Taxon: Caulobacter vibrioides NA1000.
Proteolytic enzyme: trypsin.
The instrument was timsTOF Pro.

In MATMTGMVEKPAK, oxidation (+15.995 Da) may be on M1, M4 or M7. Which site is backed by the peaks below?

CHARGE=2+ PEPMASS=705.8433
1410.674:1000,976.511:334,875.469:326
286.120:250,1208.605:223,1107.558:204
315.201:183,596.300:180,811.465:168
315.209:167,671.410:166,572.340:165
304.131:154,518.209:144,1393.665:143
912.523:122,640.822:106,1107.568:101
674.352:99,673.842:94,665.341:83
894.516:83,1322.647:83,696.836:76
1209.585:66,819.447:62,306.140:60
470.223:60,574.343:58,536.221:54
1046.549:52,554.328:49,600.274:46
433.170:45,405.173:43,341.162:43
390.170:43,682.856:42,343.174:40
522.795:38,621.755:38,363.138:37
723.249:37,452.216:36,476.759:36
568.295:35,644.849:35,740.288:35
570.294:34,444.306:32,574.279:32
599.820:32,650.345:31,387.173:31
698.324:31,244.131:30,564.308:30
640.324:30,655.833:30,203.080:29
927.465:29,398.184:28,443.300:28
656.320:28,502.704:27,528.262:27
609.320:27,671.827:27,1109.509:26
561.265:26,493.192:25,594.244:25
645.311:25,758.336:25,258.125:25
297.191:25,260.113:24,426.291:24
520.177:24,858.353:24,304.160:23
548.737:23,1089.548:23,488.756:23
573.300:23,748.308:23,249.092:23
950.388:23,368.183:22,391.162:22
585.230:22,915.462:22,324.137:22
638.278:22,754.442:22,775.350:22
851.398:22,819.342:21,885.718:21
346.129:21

The site is M7: MATMTGM[Oxidation]VEKPAK. b5 at 536.221, y8 at 875.469 and y9 at 976.511: consistent with M7, not with M4. Localization to M7 is in line with y8 at 875.469, y9 at 976.511 and y11 at 1208.605; localization to M1 is not.

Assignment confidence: 99%
What each peak is:
b3-H2O 286.120
y3-H2O 297.191
b3 304.131
y3 315.201
int. TMTG 391.162
y4 443.300
y9++ 488.756
b5-H2O 518.209
b5 536.221
b10++ 548.737
y5-H2O 554.328
y5 572.340
y11-NH3++ 596.300
y12++ 640.324
y6 671.410
parent-CH4SO++ 673.842
parent-H2O++ 696.836
b7 740.288
y7-CH4SO 754.442
b8-CH4SO 775.350
y8-CH4SO 811.465
y8 875.469
b9-H2O 950.388
y9 976.511
y10-H2O 1089.548
y10 1107.558
y11 1208.605
parent 1410.674